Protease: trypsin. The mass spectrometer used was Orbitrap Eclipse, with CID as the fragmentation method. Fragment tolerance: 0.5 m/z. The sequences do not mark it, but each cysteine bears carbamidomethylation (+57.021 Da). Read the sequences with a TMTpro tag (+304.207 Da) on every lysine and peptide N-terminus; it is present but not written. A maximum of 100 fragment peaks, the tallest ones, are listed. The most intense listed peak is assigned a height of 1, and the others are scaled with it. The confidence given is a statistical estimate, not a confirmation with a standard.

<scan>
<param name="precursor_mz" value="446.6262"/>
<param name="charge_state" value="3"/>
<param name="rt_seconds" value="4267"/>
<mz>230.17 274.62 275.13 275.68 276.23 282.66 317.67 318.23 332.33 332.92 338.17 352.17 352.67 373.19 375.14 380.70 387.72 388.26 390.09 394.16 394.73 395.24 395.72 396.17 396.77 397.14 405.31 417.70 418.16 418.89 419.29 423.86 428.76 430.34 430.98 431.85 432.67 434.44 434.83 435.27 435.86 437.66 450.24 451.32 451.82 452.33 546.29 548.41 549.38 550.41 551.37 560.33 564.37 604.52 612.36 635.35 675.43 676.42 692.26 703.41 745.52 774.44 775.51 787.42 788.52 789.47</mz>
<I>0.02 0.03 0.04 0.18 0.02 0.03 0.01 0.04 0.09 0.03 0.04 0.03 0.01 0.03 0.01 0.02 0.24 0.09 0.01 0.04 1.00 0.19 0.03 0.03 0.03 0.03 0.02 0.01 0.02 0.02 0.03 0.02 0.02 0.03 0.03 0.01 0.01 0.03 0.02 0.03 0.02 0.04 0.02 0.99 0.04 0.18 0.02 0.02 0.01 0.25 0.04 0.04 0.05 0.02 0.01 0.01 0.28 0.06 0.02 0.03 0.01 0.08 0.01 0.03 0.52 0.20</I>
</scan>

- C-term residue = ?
  Lysine (K)

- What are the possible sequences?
  IGAELVK
Match confidence: 90%

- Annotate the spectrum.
  y2²⁺: 275.68
y3²⁺: 332.33
y4-H2O²⁺: 387.72
b5²⁺: 394.73
y1: 451.32
b3: 546.29
y2: 550.41
y2+i: 551.37
b4: 675.43
b4+i: 676.42
b5: 788.52
b5+i: 789.47

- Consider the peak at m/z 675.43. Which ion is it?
  m/z 675.43, ion b4, the first 4 residues (IGAE), charge 1+.

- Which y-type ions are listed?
  y1, y2 and y3.

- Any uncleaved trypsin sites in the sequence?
  No site was missed.

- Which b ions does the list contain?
  b3, b4 and b5.